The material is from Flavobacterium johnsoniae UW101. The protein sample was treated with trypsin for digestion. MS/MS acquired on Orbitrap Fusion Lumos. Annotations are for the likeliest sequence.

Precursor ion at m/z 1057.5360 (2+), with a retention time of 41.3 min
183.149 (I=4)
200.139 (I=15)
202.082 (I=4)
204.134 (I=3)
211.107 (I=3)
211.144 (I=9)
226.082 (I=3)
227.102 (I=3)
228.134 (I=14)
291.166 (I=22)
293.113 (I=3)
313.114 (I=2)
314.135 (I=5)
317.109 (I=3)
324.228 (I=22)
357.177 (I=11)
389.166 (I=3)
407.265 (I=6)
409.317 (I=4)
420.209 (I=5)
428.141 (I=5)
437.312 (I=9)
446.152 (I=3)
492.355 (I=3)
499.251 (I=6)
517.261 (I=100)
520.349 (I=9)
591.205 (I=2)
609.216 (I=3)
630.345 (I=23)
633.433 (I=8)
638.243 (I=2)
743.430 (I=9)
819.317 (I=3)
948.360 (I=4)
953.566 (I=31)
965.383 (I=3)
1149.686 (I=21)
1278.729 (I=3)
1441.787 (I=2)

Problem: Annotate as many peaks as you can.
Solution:
204.134: y2+
291.166: y3+
420.209: y4+
517.261: y5+
630.345: y6+
743.430: y7+
953.566: y9+
1149.686: y11+
1278.729: y12+
1441.787: y13+
228.134: b2+
357.177: b3+
965.383: b8+
499.251: y5-H2O+
211.107: b2-NH3+
819.317: b7-NH3+
948.360: b8-NH3+
200.139: a2+
183.149: int PI-CO
202.082: int NS
211.144: int PI
227.102: int EP
293.113: int YE
314.135: int PES
317.109: int NSD
324.228: int PII
407.265: int PVPI
437.312: int PIII
446.152: int ENSD
520.349: int PVPII
633.433: int PVPIII

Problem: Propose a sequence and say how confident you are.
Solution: NLENSDYEPVPIIIPESGK
Confidence: 99%

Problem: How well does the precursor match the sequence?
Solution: m/z (calc) = 1057.5362; error = -0.2 ppm.

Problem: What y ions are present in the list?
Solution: y2, y3, y4, y5, y6, y7, y9, y11, y12 and y13.

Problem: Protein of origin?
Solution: VWFA domain-containing protein (Fjoh_2058, A5FI82), residues 855 to 873.

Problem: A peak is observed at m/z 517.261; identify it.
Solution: m/z 517.261 is identified as y5+, representing the last 5 residues (PESGK), charge 1+.